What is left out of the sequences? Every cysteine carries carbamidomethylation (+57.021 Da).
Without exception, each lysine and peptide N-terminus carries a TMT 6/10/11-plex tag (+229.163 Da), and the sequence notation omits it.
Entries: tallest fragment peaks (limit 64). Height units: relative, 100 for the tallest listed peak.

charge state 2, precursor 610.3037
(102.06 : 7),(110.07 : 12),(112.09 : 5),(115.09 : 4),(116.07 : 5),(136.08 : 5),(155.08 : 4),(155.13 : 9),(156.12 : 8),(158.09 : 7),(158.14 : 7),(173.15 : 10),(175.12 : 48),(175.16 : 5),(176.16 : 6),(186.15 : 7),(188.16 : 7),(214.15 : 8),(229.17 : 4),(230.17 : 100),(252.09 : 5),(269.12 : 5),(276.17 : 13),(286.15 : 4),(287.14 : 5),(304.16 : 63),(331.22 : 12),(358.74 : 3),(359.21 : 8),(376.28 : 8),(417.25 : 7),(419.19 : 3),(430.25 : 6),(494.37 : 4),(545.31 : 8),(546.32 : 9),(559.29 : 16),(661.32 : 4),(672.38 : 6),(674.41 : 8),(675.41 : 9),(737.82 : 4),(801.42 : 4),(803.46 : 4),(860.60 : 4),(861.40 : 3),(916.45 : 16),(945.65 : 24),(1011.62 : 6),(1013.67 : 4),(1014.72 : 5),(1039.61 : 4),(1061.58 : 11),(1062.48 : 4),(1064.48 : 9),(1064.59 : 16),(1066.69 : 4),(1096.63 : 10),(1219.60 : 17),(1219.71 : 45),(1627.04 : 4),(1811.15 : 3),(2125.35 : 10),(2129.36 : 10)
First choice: EAELEDER 99%
Chemical formula: C47[13C]4H83N12[15N]O21; Matched intensity: 48%; Cleavage: one end was not made by the enzyme
Peaks accounted for:
ion	m/z
y1	175.12
y2	304.16
y3	419.19
y5	661.32
y7	861.40
b1	359.21
b2	430.25
b3	559.29
b4	672.38
b5	801.42
b6	916.45
y1-NH3	158.09
y2-H2O	286.15
y2-NH3	287.14
a1	331.22
precursor	1219.60
imm. E	102.06
imm. R-NH3	112.09
whole tag	230.17

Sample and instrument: This sample is of Homo sapiens origin. Tryptic digestion, TMT 10-plex labelling of eight samples, pooling, basic reversed-phase HPLC into 12 fractions; each fraction analysed directly for proteome and after phosphopeptide enrichment; HCD on Q Exactive HF-X; MaxQuant/Andromeda peak lists. The sample: strain: iPSC line with NKX2-1 GFP and SFTPC tdTomato reporters; material: iPSC-derived alveolar epithelial type 2 cells; genotype: doxycycline-inducible KRAS G12D in AAVS1; extract: whole proteome; tmt mix: doxycycline vs vehicle. Proteins were proteolysed with trypsin. The instrument used was Q Exactive HF-X. Multiply charged fragments may be listed at their singly charged m/z, since the data were charge-deconvoluted.